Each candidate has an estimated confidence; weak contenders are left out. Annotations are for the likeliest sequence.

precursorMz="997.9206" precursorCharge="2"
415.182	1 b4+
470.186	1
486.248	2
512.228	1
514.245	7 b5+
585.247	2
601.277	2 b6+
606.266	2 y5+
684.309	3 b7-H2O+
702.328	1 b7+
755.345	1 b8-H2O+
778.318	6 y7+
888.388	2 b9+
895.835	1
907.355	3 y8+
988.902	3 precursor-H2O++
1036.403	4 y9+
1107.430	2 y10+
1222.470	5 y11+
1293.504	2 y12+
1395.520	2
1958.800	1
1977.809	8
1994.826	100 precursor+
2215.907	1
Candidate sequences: {"ALDDVSTADAEEGDESDQK": "99%"}
Monoisotopic mass: 1993.8236 Da
Mass error: +1.5 ppm
Share of listed intensity explained: 88%
Bonds covered: 10 of 18
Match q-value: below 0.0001
From protein: Cwf15/Cwc15 cell cycle control protein (PDIGIT_LOCUS10433, A0A9W4UME5)
Position in protein: 87-105
Species: Periconia digitata
Precursor neutral mass: 1993.827 Da

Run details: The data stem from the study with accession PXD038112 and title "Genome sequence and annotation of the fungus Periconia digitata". The sample is from Periconia digitata. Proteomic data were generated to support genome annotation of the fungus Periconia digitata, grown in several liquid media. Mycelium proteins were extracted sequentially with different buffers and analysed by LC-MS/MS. Experimental condition: strain: Y3 (CNCM I-4278); material: mycelium. Digest: trypsin. The instrument was timsTOF Pro.